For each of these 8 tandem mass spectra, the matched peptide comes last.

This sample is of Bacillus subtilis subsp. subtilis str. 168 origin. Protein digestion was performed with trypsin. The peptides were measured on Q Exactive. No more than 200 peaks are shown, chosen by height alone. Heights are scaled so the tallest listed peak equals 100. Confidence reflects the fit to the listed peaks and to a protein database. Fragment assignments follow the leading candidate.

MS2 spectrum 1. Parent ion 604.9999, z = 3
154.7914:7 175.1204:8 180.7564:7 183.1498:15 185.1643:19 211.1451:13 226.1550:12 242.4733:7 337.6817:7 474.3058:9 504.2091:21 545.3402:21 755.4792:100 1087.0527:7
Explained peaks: 175.1204 y1, 183.1498 internal IP-CO, 185.1643 a2, 211.1451 internal IP, 474.3058 y4, 504.2091 internal PYQD, 545.3402 y5, 755.4792 y7
Suggested sequence: VIDNPYQDIPLASVLR (prob. 0.90)
PTMs: none
Theoretical neutral mass: 1811.9781 Da
Precursor mass error: -0.2 ppm
Species: Bacillus subtilis
Precursor neutral mass: 1811.978 Da

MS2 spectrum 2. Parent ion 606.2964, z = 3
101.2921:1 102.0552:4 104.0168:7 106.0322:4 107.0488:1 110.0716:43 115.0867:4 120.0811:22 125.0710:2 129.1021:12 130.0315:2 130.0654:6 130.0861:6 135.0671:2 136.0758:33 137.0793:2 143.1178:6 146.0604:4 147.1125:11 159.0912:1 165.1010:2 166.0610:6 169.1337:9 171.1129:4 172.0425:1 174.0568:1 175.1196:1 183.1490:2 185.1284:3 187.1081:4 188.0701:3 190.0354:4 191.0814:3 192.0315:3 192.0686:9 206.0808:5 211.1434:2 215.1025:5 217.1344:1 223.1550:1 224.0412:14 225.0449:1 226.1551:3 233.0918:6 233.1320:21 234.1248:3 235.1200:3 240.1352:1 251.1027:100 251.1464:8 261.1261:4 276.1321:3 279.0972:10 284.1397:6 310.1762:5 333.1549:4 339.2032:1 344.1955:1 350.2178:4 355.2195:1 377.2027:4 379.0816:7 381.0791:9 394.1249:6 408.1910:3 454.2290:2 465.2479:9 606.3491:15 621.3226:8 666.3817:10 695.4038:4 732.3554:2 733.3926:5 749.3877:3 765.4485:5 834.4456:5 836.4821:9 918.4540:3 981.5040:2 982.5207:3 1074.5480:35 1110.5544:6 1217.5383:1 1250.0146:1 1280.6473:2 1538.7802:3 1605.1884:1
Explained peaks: 102.0552 E immonium, 110.0716 H immonium, 120.0811 F immonium, 129.1021 y1-H2O, 130.0654 y2-NH3^2, 130.0861 y1-NH3, 136.0758 Y immonium, 137.0793 Y immonium+i, 147.1125 y1, 183.1490 internal PL-CO, 187.1081 internal DV-CO, 211.1434 internal PL, 215.1025 internal DV, 235.1200 internal HP, 251.1027 a2, 279.0972 b2, 350.2178 internal VIH, 377.2027 y3, 394.1249 b3, 454.2290 internal PLDQ, 465.2479 internal DVIH, 621.3226 y5, 732.3554 y6-NH3, 749.3877 y6, 1074.5480 y9, 1538.7802 y13
Suggested sequence: DYDVIHPLDQPFTEK (prob. 0.99)
PTMs: none
Theoretical neutral mass: 1815.8679 Da
Precursor mass error: -0.3 ppm
Species: Bacillus subtilis
Precursor neutral mass: 1815.867 Da

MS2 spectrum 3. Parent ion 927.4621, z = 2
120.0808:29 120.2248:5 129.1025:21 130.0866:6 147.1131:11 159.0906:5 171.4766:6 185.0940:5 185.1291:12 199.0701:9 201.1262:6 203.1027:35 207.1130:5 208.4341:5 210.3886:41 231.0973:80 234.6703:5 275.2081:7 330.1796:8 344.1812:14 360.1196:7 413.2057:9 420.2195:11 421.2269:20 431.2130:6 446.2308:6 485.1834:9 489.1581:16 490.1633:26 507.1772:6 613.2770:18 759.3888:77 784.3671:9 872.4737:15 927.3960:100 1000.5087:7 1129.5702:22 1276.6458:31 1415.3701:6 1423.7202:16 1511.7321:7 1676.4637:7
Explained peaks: 120.0808 F immonium, 129.1025 y1-H2O, 130.0866 y1-NH3, 147.1131 y1, 203.1027 a2, 231.0973 b2, 275.2081 y2, 344.1812 b3, 413.2057 b4-H2O, 431.2130 b4, 759.3888 y6, 872.4737 y7, 1129.5702 y9, 1276.6458 y10, 1423.7202 y11
Suggested sequence: TELSFFEQLPEEEKK (prob. 0.99)
PTMs: none
Theoretical neutral mass: 1852.9095 Da
Precursor mass error: +0.1 ppm
Species: Bacillus subtilis
Precursor neutral mass: 1852.910 Da

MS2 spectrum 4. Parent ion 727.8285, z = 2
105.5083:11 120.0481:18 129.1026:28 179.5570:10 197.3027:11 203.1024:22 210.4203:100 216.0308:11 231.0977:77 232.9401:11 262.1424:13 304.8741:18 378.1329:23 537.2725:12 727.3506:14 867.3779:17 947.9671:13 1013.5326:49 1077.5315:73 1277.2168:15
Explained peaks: 129.1026 y1-H2O, 203.1024 a2, 231.0977 b2, 262.1424 y2, 378.1329 b3, 537.2725 y4, 867.3779 y7, 1013.5326 y9-CH4SO, 1077.5315 y9
Suggested sequence: TEM[Oxidation]PISQDM[Oxidation]KDK (prob. 0.90)
PTMs: oxidation on M3 and oxidation on M9
Theoretical neutral mass: 1453.6429 Da
Precursor mass error: -0.3 ppm
Species: Bacillus subtilis
Precursor neutral mass: 1453.642 Da

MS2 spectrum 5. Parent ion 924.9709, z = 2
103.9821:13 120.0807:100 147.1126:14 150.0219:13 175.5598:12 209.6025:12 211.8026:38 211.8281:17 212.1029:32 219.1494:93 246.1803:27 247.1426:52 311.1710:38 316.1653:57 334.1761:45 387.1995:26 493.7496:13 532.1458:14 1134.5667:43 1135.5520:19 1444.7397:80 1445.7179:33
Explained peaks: 120.0807 F immonium, 147.1126 y1, 212.1029 internal PN, 219.1494 a2, 246.1803 y2, 247.1426 b2, 311.1710 internal PNV, 316.1653 b3-H2O, 334.1761 b3, 387.1995 b4-H2O, 1134.5667 y10, 1444.7397 y13
Suggested sequence: FVSAPNVSQELNTTDVK (prob. 0.90)
PTMs: none
Theoretical neutral mass: 1847.9265 Da
Precursor mass error: +0.4 ppm
Species: Bacillus subtilis
Precursor neutral mass: 1847.927 Da

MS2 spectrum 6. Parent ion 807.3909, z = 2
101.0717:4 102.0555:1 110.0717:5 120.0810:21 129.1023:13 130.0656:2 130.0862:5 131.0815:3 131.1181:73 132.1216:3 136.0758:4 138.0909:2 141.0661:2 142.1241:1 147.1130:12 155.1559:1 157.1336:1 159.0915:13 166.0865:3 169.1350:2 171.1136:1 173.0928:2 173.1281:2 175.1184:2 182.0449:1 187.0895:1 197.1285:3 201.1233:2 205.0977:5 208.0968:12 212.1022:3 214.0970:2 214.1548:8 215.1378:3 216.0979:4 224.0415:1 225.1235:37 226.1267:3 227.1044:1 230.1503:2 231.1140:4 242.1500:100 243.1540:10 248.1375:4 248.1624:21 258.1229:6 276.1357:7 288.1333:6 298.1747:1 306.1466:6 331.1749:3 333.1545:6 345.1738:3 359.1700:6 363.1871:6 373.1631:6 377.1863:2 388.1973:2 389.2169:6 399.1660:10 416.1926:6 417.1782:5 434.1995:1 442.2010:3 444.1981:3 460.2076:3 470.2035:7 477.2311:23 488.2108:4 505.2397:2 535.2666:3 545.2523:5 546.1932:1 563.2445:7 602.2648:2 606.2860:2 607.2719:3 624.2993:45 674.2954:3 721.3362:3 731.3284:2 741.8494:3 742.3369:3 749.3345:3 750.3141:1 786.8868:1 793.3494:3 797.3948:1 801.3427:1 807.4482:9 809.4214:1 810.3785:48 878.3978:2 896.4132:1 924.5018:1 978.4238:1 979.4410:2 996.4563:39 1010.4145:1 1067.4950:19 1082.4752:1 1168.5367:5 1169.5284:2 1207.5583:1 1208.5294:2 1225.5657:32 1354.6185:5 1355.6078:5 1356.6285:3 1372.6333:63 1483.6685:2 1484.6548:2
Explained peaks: 101.0717 Q immonium, 120.0810 F immonium, 129.1023 y1-H2O, 130.0862 y1-NH3, 147.1130 y1, 159.0915 W immonium, 173.0928 internal TA, 205.0977 internal FG, 214.1548 a2, 225.1235 b2-NH3, 226.1267 b2-NH3+i, 230.1503 y2-H2O, 242.1500 b2, 243.1540 b2+i, 248.1375 internal QF-CO, 248.1624 y2, 258.1229 internal AW, 276.1357 internal QF, 288.1333 internal FGT-H2O, 306.1466 internal FGT, 333.1545 internal QFG, 345.1738 y3-H2O, 359.1700 internal TAW, 363.1871 y3, 373.1631 internal WW, 389.2169 b3, 416.1926 internal GTAW, 460.2076 y4-NH3, 477.2311 y4, 545.2523 internal TAWW, 606.2860 y5-H2O, 607.2719 y5-NH3, 624.2993 y5, 741.8494 y12-H2O^2, 742.3369 y12-NH3^2, 793.3494 y6-NH3, 810.3785 y6, 996.4563 y7, 1067.4950 y8, 1168.5367 y9, 1207.5583 y10-H2O, 1208.5294 y10-NH3, 1225.5657 y10, 1354.6185 y11-H2O, 1355.6078 y11-NH3, 1372.6333 y11, 1483.6685 y12-NH3
Suggested sequence: IQFGTAWWFNDTK (prob. 0.99)
PTMs: none
Theoretical neutral mass: 1612.7674 Da
Precursor mass error: -0.1 ppm
Species: Bacillus subtilis
Precursor neutral mass: 1612.767 Da

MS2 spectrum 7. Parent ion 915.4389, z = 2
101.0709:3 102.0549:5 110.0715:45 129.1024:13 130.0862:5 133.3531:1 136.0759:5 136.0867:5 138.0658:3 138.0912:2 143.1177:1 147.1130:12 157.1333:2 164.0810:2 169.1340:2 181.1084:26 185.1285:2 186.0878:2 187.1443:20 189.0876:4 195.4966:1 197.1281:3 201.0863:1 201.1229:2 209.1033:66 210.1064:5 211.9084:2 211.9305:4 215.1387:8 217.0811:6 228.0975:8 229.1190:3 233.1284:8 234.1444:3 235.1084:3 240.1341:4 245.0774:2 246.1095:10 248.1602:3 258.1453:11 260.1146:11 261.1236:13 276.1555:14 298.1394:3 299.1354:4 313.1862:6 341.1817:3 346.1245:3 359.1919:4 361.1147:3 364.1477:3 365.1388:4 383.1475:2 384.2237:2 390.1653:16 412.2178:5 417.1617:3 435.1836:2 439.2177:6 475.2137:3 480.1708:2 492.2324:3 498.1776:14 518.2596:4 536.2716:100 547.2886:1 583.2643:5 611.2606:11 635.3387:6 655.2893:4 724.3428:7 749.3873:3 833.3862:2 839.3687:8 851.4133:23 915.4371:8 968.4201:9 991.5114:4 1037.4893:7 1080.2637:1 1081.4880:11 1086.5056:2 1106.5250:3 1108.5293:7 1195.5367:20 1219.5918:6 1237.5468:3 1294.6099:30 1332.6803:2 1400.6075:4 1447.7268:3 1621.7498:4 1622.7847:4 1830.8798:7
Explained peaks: 102.0549 E immonium, 110.0715 H immonium, 129.1024 y1-H2O, 130.0862 y1-NH3, 136.0759 Y immonium, 147.1130 y1, 169.1340 internal VP-CO, 181.1084 a2, 197.1281 internal VP, 201.1229 internal DI-CO, 209.1033 b2, 210.1064 b2+i, 217.0811 internal DE-CO, 229.1190 internal DI, 233.1284 internal PY-CO, 245.0774 internal DE, 258.1453 y2-H2O, 261.1236 internal PY, 276.1555 y2, 361.1147 internal AC[+71.0371]D, 365.1388 b3-H2O, 383.1475 b3, 390.1653 internal PYE, 439.2177 y3, 480.1708 b4-H2O, 498.1776 b4, 518.2596 y4-H2O, 536.2716 y4, 583.2643 a5, 611.2606 b5, 635.3387 y5, 724.3428 b6, 749.3873 y6, 833.3862 b14-H2O^2, 839.3687 b7, 915.4371 prec^2, 968.4201 b8, 991.5114 y8, 1081.4880 b9, 1106.5250 y9, 1195.5367 b10, 1294.6099 b11, 1447.7268 y12
Suggested sequence: HAC[+71.0371]DILDELNVPYEK (prob. 0.90)
Species: Bacillus subtilis
Precursor neutral mass: 1828.863 Da

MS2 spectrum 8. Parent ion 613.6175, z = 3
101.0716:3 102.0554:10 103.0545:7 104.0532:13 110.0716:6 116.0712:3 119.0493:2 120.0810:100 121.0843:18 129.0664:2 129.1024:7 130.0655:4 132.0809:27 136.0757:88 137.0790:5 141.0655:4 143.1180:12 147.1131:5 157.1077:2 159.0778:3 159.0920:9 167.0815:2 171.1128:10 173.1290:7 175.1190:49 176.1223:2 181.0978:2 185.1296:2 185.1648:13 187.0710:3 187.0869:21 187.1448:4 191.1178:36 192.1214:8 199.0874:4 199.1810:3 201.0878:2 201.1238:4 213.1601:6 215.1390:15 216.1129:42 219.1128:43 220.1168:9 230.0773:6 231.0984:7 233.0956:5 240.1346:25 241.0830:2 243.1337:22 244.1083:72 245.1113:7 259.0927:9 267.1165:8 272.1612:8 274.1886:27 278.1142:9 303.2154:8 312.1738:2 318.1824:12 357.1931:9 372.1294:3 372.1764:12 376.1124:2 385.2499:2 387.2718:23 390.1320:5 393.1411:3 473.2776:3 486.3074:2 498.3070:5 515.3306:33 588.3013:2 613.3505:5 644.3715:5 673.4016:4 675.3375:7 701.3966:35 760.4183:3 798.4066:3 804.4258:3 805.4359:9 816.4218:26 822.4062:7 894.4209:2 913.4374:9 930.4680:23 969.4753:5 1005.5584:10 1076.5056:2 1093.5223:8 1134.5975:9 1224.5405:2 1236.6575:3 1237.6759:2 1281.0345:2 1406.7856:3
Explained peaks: 101.0716 Q immonium, 102.0554 E immonium, 104.0532 M immonium, 136.0757 Y immonium, 137.0790 Y immonium+i, 157.1077 y1-H2O, 159.0778 internal GE-CO, 159.0920 W immonium, 175.1190 y1, 176.1223 y1+i, 185.1648 internal LV-CO, 187.0710 internal GE, 213.1601 internal LV, 215.1390 internal LE-CO, 216.1129 a2, 230.0773 internal ND, 231.0984 internal EE-CO, 241.0830 internal EE-H2O, 243.1337 internal LE, 244.1083 b2, 245.1113 b2+i, 259.0927 internal EE, 274.1886 y2, 278.1142 internal YN, 357.1931 b3, 372.1764 internal LEE, 387.2718 y3, 390.1320 internal EEM, 393.1411 internal YND, 498.3070 y4-NH3, 515.3306 y4, 644.3715 y5, 701.3966 y6, 798.4066 y7-H2O, 816.4218 y7, 913.4374 y8-NH3, 930.4680 y8, 1076.5056 y9-NH3, 1093.5223 y9
Suggested sequence: GWLEEMYNDGEQLVR (prob. 0.99)
PTMs: none
Theoretical neutral mass: 1837.8305 Da
Precursor mass error: +0.1 ppm
Species: Bacillus subtilis
Precursor neutral mass: 1837.831 Da